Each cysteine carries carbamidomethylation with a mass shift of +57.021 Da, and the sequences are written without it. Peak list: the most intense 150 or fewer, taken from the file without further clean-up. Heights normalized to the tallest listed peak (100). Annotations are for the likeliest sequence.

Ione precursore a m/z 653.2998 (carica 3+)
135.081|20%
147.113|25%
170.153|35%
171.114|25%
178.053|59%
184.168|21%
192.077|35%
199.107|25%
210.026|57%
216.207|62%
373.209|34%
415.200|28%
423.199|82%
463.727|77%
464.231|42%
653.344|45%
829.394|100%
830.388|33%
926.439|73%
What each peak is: y1 147.113; y3 373.209; y7 829.394; y7^2 415.200; y8 926.439; y8^2 463.727; b2 199.107; a2 171.114; y8^2 M+1 464.231
Sequence: TPTENGTTETPPEETPEK
Confidence in the match: 90%
Lower-ranked matches: none
Modifications: none
Mass error: -1.2 ppm
Bond coverage: 5 of 17
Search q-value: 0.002
Measured neutral mass: 1956.878 Da
Order not fixed by the main ion series: T1-P2, T3-T10, P12-T15, P16-E17

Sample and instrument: The protease here was trypsin. Precursors were fragmented using HCD; instrument: Q Exactive.